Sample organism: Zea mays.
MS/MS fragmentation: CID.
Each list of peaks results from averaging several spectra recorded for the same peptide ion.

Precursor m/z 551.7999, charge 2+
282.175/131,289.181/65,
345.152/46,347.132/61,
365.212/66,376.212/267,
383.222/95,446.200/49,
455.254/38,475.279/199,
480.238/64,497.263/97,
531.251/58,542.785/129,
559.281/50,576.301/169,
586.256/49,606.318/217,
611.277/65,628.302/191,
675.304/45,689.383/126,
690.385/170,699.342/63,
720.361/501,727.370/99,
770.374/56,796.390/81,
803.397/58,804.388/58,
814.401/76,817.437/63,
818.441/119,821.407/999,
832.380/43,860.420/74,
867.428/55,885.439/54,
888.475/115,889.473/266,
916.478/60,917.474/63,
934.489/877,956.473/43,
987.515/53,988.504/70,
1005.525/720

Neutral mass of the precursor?
1101.585 Da; that is (m/z − 1.00728) times 2.

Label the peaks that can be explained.
| m/z | ion |
|---|---|
| 289.181 | y3 +AAK |
| 376.212 | y4 +S |
| 475.279 | y5 +V |
| 606.318 | y6 +M |
| 720.361 | y7 +N |
| 821.407 | y8 +T |
| 934.489 | y9 +L |
| 1005.525 | y10 +A |
| 282.175 | b3 +PAL |
| 383.222 | b4 +T |
| 497.263 | b5 +N |
| 628.302 | b6 +M |
| 727.370 | b7 +V |
| 814.401 | b8 +S |
| 885.439 | b9 +A |
| 956.473 | b10 +A |
| 803.397 | y8-18 |
| 916.478 | y9-18 |
| 987.515 | y10-18 |
| 988.504 | y10-17 |
| 365.212 | b4-18 |
| 480.238 | b5-17 |
| 611.277 | b6-17 |
| 796.390 | b8-18 |
| 867.428 | b9-18 |
| 542.785 | precursor-18^2 |
| 345.152 | internal NMV |
| 347.132 | internal TNM |
| 446.200 | internal TNMV |
| 804.388 | y8-18 M+1 |
| 917.474 | y9-18 M+1 |

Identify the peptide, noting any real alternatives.
  PALTNMVSAAK	confident, 99%